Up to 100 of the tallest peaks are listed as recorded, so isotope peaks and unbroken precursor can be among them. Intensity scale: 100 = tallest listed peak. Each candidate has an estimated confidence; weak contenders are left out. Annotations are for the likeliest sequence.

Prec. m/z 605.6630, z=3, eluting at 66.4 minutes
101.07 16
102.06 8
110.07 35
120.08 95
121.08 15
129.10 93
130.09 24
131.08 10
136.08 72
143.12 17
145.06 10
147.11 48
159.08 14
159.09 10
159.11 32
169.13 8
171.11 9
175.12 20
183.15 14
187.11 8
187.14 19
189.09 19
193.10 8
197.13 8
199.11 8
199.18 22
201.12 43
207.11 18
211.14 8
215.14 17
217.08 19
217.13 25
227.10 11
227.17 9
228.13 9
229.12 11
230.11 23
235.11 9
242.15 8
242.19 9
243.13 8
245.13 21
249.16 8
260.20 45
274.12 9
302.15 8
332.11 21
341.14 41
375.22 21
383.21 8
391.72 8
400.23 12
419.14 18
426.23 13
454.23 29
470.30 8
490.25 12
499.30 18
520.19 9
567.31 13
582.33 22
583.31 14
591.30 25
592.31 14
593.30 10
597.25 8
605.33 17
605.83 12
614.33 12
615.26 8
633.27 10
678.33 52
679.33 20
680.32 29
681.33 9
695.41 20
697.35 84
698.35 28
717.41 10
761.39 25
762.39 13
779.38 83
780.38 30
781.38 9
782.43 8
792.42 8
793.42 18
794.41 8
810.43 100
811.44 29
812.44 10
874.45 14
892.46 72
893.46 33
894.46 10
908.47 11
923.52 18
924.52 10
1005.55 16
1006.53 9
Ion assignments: 147.11 y(1) +K, 260.20 y(2) +L, 375.22 y(3) +D, 490.25 y(4) +D, 591.30 y(5) +T, 678.33 y(6) +S, 779.38 y(7) +T, 892.46 y(8) +L, 1005.55 y(9) +L, 229.12 b(2) +DL, 583.31 b(5) +KPE, 697.35 b(6) +N, 810.43 b(7) +I, 923.52 b(8) +L, 129.10 y(1)-H2O, 130.09 y(1)-NH3, 242.19 y(2)-H2O, 874.45 y(8)-H2O, 680.32 b(6)-NH3, 792.42 b(7)-H2O, 201.12 a(2), 332.11 internal-TDD, 341.14 internal-PEN, 419.14 internal-STDD, 454.23 internal-PENI, 567.31 internal-PENIL, 102.06 E immonium, 592.31 y(5) 13C, 593.30 y(5) 13C2, 679.33 y(6) 13C, 681.33 b(6)-NH3 13C, 698.35 b(6) 13C, 780.38 y(7) 13C, 781.38 y(7) 13C2, 811.44 b(7) 13C, 812.44 b(7) 13C2, 893.46 y(8) 13C, 894.46 y(8) 13C2, 924.52 b(8) 13C
First choice: DLKPENILLTSTDDLK
Confidence: 99%
Other candidates: none
Modified residues: none
Molecular formula: C79H135N19O29
Error: -0.1 ppm
Backbone bonds with an ion: 12 of 15
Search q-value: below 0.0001
Protein: Aurora kinase B (aurB, Q9VKN7)
Protein positions: 178-193
Taxon: Drosophila melanogaster
Order not shown by the fragments: D1-L2, K3-E5

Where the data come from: The biological material was derived from Drosophila melanogaster. The protease here was trypsin. Acquired on Q Exactive with HCD.